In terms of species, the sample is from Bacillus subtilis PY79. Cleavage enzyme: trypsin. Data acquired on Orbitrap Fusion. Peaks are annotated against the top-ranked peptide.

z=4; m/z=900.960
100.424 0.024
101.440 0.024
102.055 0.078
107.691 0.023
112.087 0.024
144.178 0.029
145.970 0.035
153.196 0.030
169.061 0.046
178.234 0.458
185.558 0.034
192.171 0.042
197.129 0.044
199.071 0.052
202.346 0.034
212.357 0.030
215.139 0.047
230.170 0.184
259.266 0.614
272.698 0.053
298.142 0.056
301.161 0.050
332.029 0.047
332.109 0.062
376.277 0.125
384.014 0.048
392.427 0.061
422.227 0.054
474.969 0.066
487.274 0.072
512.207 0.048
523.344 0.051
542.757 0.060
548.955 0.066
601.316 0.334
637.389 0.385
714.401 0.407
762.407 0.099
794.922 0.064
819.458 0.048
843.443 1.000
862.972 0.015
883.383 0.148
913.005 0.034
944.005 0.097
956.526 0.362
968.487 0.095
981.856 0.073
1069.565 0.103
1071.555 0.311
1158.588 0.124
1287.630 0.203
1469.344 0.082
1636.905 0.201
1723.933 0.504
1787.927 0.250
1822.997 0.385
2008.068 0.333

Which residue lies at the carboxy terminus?
Lysine, K.

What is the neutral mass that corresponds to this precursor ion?
3599.811 Da, i.e. (m/z − 1.00728) × 4.

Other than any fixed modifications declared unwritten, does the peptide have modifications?
Yes, specifically a TMT 6/10/11-plex tag on the N-terminus, oxidation on M17, a TMT 6/10/11-plex tag on K18 and a TMT 6/10/11-plex tag on K26.

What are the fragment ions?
[(102.055, "imm E"), (230.170, "intact tag"), (332.109, "int DSE"), (376.277, "y1"), (487.274, "b2"), (523.344, "y2"), (601.316, "b3"), (637.389, "y4"), (714.401, "b4"), (843.443, "b5"), (944.005, "y13^2"), (956.526, "b6"), (968.487, "y7"), (1071.555, "b7"), (1158.588, "b8"), (1287.630, "b9"), (1636.905, "y11-CH4SO"), (1723.933, "y12-CH4SO"), (1787.927, "y12"), (1822.997, "y13-CH4SO"), (2008.068, "y15-CH4SO")]

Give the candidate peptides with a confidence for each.
[+229.1629]-EQNIEIDSEIEGQVSLM[+15.9949]K[+229.1629]DESDGGFK[+229.1629]
Confidence in the match: 0.99

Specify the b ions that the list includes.
b2, b3, b4, b5, b6, b7, b8 and b9.

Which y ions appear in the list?
y1, y2, y4, y7, y12 and y13.

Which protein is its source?
Organic hydroperoxide resistance protein OhrB (ohrB, P80242), residues 66 to 91.

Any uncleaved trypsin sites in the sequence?
1 skipped, after K18.